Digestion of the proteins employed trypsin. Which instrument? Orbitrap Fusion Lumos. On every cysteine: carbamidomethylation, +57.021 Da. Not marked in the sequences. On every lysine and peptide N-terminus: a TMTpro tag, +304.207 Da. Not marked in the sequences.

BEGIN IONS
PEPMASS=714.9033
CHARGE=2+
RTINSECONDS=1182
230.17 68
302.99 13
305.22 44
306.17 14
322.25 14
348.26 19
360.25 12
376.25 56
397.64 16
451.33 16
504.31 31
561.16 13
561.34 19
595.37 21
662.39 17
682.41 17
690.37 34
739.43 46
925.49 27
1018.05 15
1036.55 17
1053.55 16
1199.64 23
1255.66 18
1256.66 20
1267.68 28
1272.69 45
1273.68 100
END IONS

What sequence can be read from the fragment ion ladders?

For the precursor at m/z 714.9033 in charge state 2+, the neutral mass is 1427.792 Da.

y-ion ladder, read starting at the C-terminus, from H2O plus a proton (19.018):
y1 451.33: +432.31 = K(+304.21)
y3 595.37: +144.04 = a gap that may be G + S (this step gives no order)
y4 682.41: +87.04 = S
y5 739.43: +57.02 = G
y ion 925.49: +186.06 = a gap that may be W, or A + D, or E + G (this step gives no order)
y ion 1053.55: +128.06 = Q
Whole peptide (MH+) minus the last y ion: 375.25 = A with the terminal +304.21

b ions read from the N-terminal end; the starting point is a proton (1.007):
b1 376.25: +375.24 = A with the terminal +304.21
b2 504.31: +128.06 = Q
b3 561.34: +57.03 = G
b4 690.37: +129.03 = E

That gives AQGEGS(144.04 Da)K; these steps do not settle the rest.

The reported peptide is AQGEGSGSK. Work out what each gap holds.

- GS: calculated 144.053, observed 144.04
The peptide's calculated mass is 1427.787 Da.

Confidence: almost certain
Peaks accounted for: 376.25 b1 | 739.43 y5 | 305.22 intact tag | 690.37 b4 | 504.31 b2 | 925.49 y7 | 595.37 y3 | 561.34 b3 | 348.26 a1 | 682.41 y4 | 451.33 y1 | 1053.55 y8